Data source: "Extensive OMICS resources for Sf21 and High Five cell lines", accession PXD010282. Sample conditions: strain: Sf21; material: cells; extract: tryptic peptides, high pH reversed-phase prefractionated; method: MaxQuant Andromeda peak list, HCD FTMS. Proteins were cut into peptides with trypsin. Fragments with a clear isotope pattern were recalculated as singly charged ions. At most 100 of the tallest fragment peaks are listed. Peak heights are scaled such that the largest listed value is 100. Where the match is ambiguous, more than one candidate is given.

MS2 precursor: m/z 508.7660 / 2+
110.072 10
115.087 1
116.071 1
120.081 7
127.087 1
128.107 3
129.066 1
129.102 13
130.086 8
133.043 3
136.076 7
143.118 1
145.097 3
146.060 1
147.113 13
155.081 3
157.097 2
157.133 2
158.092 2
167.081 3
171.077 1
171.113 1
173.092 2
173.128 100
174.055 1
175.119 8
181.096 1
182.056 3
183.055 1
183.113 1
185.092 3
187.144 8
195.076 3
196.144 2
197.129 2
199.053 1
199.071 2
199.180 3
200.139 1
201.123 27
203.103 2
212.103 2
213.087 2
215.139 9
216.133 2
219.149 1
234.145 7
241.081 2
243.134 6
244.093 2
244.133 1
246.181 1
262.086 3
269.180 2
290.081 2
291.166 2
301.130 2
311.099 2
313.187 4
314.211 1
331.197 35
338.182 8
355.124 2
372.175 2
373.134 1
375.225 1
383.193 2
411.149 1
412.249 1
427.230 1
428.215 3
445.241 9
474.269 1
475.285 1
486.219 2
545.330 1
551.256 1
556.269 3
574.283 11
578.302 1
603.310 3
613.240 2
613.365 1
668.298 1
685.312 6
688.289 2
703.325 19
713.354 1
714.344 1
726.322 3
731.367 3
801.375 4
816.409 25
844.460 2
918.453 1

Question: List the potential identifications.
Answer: SLLEENPSK
Conf.: very strong

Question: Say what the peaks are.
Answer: 147.113 (y(1)), 234.145 (y(2)), 331.197 (y(3)), 445.241 (y(4)), 574.283 (y(5)), 703.325 (y(6)), 816.409 (y(7)), 201.123 (b(2)), 129.102 (y(1)-H2O), 130.086 (y(1)-NH3), 216.133 (y(2)-H2O), 313.187 (y(3)-H2O), 427.230 (y(4)-H2O), 428.215 (y(4)-NH3), 556.269 (y(5)-H2O), 685.312 (y(6)-H2O), 183.113 (b(2)-H2O), 173.128 (a(2)), 157.097 (internal-PS-CO), 167.081 (internal-PS-H2O), 185.092 (internal-PS), 212.103 (internal-NP), 215.139 (internal-LE-CO), 243.134 (internal-LE), 244.093 (internal-EN), 355.124 (internal-EEN-H2O), 372.175 (internal-LEE), 373.134 (internal-EEN), 486.219 (internal-LEEN)